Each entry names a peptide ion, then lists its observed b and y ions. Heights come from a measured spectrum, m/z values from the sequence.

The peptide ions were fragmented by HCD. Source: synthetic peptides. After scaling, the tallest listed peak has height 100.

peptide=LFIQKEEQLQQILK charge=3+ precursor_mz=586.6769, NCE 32
147.113|35 [y1]
260.197|42 [y2]
261.160|100 [b2]
371.745|2 [y6^2+]
373.281|17 [y3]
374.244|4 [b3]
500.295|2 [y8^2+]
501.340|23 [y4]
508.774|2 [b8^2+]
628.864|77 [y10^2+]
630.397|10 [b5]
692.893|36 [y11^2+]
742.482|38 [y6]
749.435|97 [y12^2+]
759.440|2 [b6]
822.970|64 [y13^2+]
870.541|21 [y7]
888.483|4 [b7]
999.583|32 [y8]
1016.541|9 [b8]
1128.626|51 [y9]
1129.625|26 [b9]
1256.721|39 [y10]
1384.779|4 [y11]
1385.742|4 [b11]
1498.826|1 [b12]

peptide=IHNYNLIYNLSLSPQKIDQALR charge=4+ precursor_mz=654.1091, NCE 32
175.119|26 [y1]
251.150|17 [b2]
288.203|16 [y2]
365.193|8 [b3]
378.195|8 [b6^2+]
487.299|19 [y4]
534.812|57 [y9^2+]
573.291|9 [b9^2+]
578.328|41 [y10^2+]
602.326|11 [y5]
629.833|8 [b10^2+]
634.870|17 [y11^2+]
642.299|36 [b5]
678.386|75 [y12^2+]
715.410|18 [y6]
734.928|33 [y13^2+]
755.383|100 [b6]
788.429|39 [y20^3+]
791.949|36 [y14^2+]
843.505|14 [y7]
868.468|41 [b7]
873.481|62 [y15^2+]
1031.531|9 [b8]
1068.616|34 [y9]
1155.648|14 [y10]
1268.732|14 [y11]

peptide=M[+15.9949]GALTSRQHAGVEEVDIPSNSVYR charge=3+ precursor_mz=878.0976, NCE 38
175.119|24 [y1]
205.064|39 [b2]
276.101|28 [b3]
338.182|6 [y2]
411.709|5 [y7^2+]
437.251|5 [y3]
499.745|11 [b9^2+]
524.283|6 [y4]
535.264|10 [b10^2+]
563.775|13 [b11^2+]
613.309|4 [b12^2+]
638.326|7 [y5]
677.830|12 [b13^2+]
725.358|17 [y6]
733.366|6 [b7]
742.352|4 [b14^2+]
817.905|7 [y15^2+]
822.410|100 [y7]
849.399|4 [b16^2+]
861.425|8 [b8]
935.495|64 [y8]
998.484|5 [b9]
1050.521|30 [y9]
1069.521|3 [b10]
1149.590|12 [y10]
1278.632|9 [y11]
1407.675|8 [y12]
1563.765|5 [y14]
1634.802|4 [y15]

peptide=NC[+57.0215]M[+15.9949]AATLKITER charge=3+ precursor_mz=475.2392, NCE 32
175.119|31 [y1]
259.650|8 [y4^2+]
275.081|16 [b2]
304.162|9 [y2]
323.698|20 [y5^2+]
380.240|9 [y6^2+]
405.209|64 [y3]
422.116|6 [b3]
430.764|39 [y7^2+]
466.282|42 [y8^2+]
493.153|4 [b4]
501.801|81 [y9^2+]
518.293|100 [y4]
564.190|3 [b5]
575.318|54 [y10^2+]
646.388|48 [y5]
655.334|23 [y11^2+]
759.472|20 [y6]
860.520|44 [y7]
931.557|15 [y8]
1002.594|8 [y9]

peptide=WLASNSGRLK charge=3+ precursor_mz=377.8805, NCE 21
147.113|1 [y1]
280.679|3 [y5^2+]
300.171|8 [b2]
337.701|6 [y6^2+]
381.217|20 [y7^2+]
416.735|100 [y8^2+]
473.277|71 [y9^2+]
560.352|9 [y5]
674.394|5 [y6]
761.426|7 [y7]
832.464|1 [y8]

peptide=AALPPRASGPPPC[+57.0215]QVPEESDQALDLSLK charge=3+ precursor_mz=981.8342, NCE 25
143.081|3 [b2]
147.113|3 [y1]
256.166|11 [b3]
347.229|4 [y3]
459.761|5 [b10^2+]
460.313|4 [y4]
508.288|14 [b11^2+]
556.814|3 [b12^2+]
575.340|8 [y5]
606.372|3 [b6]
636.830|6 [b13^2+]
677.409|3 [b7]
700.859|26 [b14^2+]
722.862|63 [y13^2+]
750.393|38 [b15^2+]
759.461|5 [y7]
764.441|4 [b8]
772.396|6 [y14^2+]
821.463|13 [b9]
887.520|6 [y8]
1002.547|5 [y9]
1013.494|4 [y18^2+]
1015.568|2 [b11]
1062.020|4 [y19^2+]
1089.579|17 [y10]
1218.621|8 [y11]
1272.652|7 [b13]
1296.142|3 [y24^2+]
1344.668|12 [y25^2+]
1400.710|4 [b14]
1444.717|100 [y13]
1499.779|27 [b15]
1543.785|5 [y14]

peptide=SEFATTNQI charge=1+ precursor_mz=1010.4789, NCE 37
217.082|100 [b2]
260.160|8 [y2]
364.150|54 [b3]
435.187|11 [b4]
536.235|3 [b5]

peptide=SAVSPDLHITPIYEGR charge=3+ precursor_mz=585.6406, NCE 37
159.076|57 [b2]
175.119|9 [y1]
232.140|28 [y2]
258.145|14 [b3]
345.177|5 [b4]
361.183|6 [y3]
367.695|5 [y6^2+]
418.219|1 [y7^2+]
524.246|20 [y4]
543.291|17 [y9^2+]
599.833|6 [y10^2+]
637.330|7 [y5]
657.346|2 [y11^2+]
697.869|1 [b13^2+]
705.872|18 [y12^2+]
734.383|87 [y6]
749.388|14 [y13^2+]
798.923|2 [y14^2+]
835.431|100 [y7]
948.515|80 [y8]
1085.574|35 [y9]
1198.658|5 [y10]
1313.685|6 [y11]
1410.738|2 [y12]